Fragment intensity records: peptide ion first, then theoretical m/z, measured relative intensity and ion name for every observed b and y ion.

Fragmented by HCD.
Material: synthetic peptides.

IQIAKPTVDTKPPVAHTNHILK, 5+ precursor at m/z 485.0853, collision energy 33
147.113 281 y1
187.144 15 y3 2+
242.150 385 b2
260.197 233 y2
355.234 44 b3
363.219 20 y6 2+
373.281 61 y3
409.572 156 y11 3+
426.271 26 b4
431.748 48 y7 2+
452.270 19 y12 3+
467.267 72 y8 2+
485.953 53 y13 3+
510.340 26 y4
516.801 25 y9 2+
524.295 34 y14 3+
557.318 21 y15 3+
565.327 256 y10 2+
566.330 61 b16 3+
591.000 18 y16 3+
613.854 999 y11 2+
623.351 265 y17 3+
666.049 41 y18 3+
677.901 34 y12 2+
721.408 24 b20 3+
725.430 149 y6
728.425 34 y13 2+
785.939 68 y14 2+
835.473 45 y15 2+
862.489 44 y7
885.997 24 y16 2+
933.526 43 y8
934.523 88 y17 2+
1129.648 41 y10
1226.700 63 y11

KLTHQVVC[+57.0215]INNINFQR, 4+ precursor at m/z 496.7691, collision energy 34
175.119 860 y1
242.186 45 b2
303.178 95 y2
304.679 40 b5 2+
354.214 102 b6 2+
403.748 161 b7 2+
450.246 203 y3
483.763 481 b8 2+
540.305 77 b9 2+
564.289 999 y4
597.327 108 b10 2+
619.325 209 y15 3+
654.348 64 b11 2+
677.373 106 y5
707.420 104 b6
791.416 99 y6
806.488 165 b7
966.519 75 b8

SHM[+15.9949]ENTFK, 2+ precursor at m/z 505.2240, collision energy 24
147.113 237 y1
225.098 999 b2
294.181 108 y2
358.637 38 b6 2+
372.134 64 b3
395.229 54 y3
461.708 530 y7 2+
501.176 59 b4
509.272 98 y4
615.219 58 b5
638.314 156 y5
716.267 144 b6
785.350 917 y6
863.335 99 b7

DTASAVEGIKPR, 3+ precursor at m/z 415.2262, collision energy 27
175.119 170 y1
217.082 283 b2
272.172 108 y2
285.690 60 y5 2+
350.211 132 y6 2+
399.745 277 y7 2+
400.267 160 y3
435.264 360 y8 2+
478.780 979 y9 2+
513.351 49 y4
514.298 999 y10 2+
570.372 515 y5
699.415 577 y6
798.483 192 y7
869.520 68 y8
956.552 27 y9

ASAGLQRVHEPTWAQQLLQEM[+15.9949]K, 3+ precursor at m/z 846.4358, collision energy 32
147.113 377 y1
159.076 151 b2
212.099 132 y3 2+
294.148 226 y2
460.757 215 b9 2+
525.278 705 b10 2+
551.249 271 y4
573.804 136 b11 2+
624.328 307 b12 2+
664.333 337 y5
717.368 251 b13 2+
752.886 311 b14 2+
777.417 245 y6
783.447 202 b8
816.916 194 b15 2+
880.945 339 b16 2+
920.506 474 b9
937.487 434 b17 2+
1049.549 999 b10
1104.572 320 y9

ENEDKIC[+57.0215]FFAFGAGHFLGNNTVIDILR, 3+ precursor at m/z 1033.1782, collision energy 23
175.119 335 y1
244.093 192 b2
288.203 134 y2
373.135 90 b3
401.287 627 y3
488.162 170 b4
516.314 165 y4
616.257 260 b5
627.777 58 b10 2+
629.398 201 y5
728.466 110 y6
729.341 659 b6
756.420 400 y13 2+
784.931 294 y14 2+
820.449 92 y15 2+
829.514 73 y7
848.960 475 y16 2+
862.380 466 b15 2+
889.372 98 b7
922.494 146 y17 2+
935.914 407 b16 2+
943.557 134 y8
958.013 306 y18 2+
992.457 244 b17 2+
1020.967 64 b18 2+
1031.547 229 y19 2+
1036.440 97 b8
1057.600 232 y9
1105.081 175 y20 2+
1114.621 999 y10
1183.509 55 b9
1185.097 627 y21 2+
1227.706 589 y11
1235.068 51 b22 2+
1241.639 421 y22 2+
1254.546 102 b10
1305.686 60 y23 2+
1349.124 85 b24 2+
1363.200 57 y24 2+
1374.774 486 y12
1586.694 92 b14

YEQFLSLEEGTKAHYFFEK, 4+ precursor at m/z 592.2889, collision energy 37
147.113 999 y1
276.155 382 y2
293.113 747 b2
421.172 719 b3
423.224 677 y3
535.277 155 y8 2+
568.240 270 b4
570.292 594 y4
614.311 419 y10 2+
678.833 454 y11 2+
733.356 589 y5
743.354 505 y12 2+
799.896 211 y13 2+
843.412 437 y14 2+
870.414 518 y6
941.452 473 y7
1069.547 164 y8

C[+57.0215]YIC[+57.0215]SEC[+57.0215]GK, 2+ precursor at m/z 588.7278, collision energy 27
147.113 30 y1
204.134 62 y2
324.101 585 b2
364.165 147 y3
370.639 29 y6 2+
427.181 71 y7 2+
437.185 201 b3
493.208 57 y4
508.712 12 y8 2+
580.240 347 y5
740.270 848 y6
853.354 999 y7
1016.418 109 y8

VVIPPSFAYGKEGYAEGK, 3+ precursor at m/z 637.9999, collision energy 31
147.113 182 y1
199.144 472 b2
204.134 130 y2
312.228 40 b3
333.177 26 y3
404.214 24 y4
567.277 16 y5
624.299 71 y6
703.833 47 y13 2+
752.359 348 y14 2+
753.341 138 y7
800.886 999 y15 2+
857.428 83 y16 2+
883.443 19 b17 2+
938.458 61 y9
1101.521 62 y10
1172.558 24 y11
1503.711 47 y14

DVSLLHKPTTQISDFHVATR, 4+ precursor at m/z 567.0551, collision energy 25
215.103 211 b2
292.169 72 y5 2+
302.135 104 b3
347.204 113 y3
365.703 615 y6 2+
415.219 67 b4
446.272 184 y4
466.733 40 y8 2+
491.588 88 y13 3+
523.275 72 y9 2+
528.303 56 b5
534.286 100 y14 3+
561.630 98 b15 3+
579.973 412 y15 3+
583.331 53 y5
607.316 108 b16 3+
617.667 280 y16 3+
637.828 52 y11 2+
640.339 48 b17 3+
655.362 154 y17 3+
665.362 49 b6
684.373 999 y18 3+
688.352 52 y12 2+
736.878 228 y13 2+
768.407 333 b14 2+
841.941 47 b15 2+
932.458 36 y8

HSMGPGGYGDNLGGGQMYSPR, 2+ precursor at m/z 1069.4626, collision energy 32
225.098 999 b2
272.172 275 y2
356.139 197 b3
359.204 226 y3
413.160 339 b4
653.308 181 y5
787.319 174 b8
838.388 185 y7
863.386 316 y17 2+
891.897 252 y18 2+
895.409 209 y8
952.431 629 y9
959.368 188 b10
1065.515 203 y10
1179.557 817 y11
1294.584 205 y12
1351.606 661 y13
1514.669 294 y14
1571.691 208 y15
1725.765 575 y17
1782.786 733 y18
1913.827 644 y19